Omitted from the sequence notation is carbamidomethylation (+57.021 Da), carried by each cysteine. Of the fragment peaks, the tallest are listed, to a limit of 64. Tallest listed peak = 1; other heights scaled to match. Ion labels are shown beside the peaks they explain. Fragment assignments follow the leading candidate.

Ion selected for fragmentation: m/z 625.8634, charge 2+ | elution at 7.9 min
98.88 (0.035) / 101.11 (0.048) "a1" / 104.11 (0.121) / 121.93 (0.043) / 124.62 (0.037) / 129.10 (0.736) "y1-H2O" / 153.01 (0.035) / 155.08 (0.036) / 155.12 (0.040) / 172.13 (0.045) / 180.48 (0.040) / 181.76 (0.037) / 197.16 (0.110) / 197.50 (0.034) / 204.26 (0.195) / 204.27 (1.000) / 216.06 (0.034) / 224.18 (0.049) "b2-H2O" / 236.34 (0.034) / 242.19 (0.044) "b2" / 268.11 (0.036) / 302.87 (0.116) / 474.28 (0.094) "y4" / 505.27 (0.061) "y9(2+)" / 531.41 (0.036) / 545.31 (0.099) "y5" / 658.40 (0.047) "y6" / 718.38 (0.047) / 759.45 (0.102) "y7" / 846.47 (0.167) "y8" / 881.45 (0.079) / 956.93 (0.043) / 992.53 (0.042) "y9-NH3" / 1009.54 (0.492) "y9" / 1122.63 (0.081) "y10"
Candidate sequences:
* KIYSTLAGNRK - very strong
Modifications: none
Formula: C55H95N17O16
Mass error: -1.6 ppm
Matched intensity: 48%
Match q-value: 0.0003
Source protein: Electrogenic aspartate/glutamate antiporter SLC25A13, mitochondrial (Slc25a13, Q9QXX4)
Protein's organism: Mus musculus
Neutral mass: 1249.712 Da

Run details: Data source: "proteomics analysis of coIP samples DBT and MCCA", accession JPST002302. Origin (species): Mus musculus. Sample details: treatment: anti-DBT antibody pull-down. The digest was prepared with trypsin. The mass spectrometer used was Q Exactive, with HCD as the fragmentation method.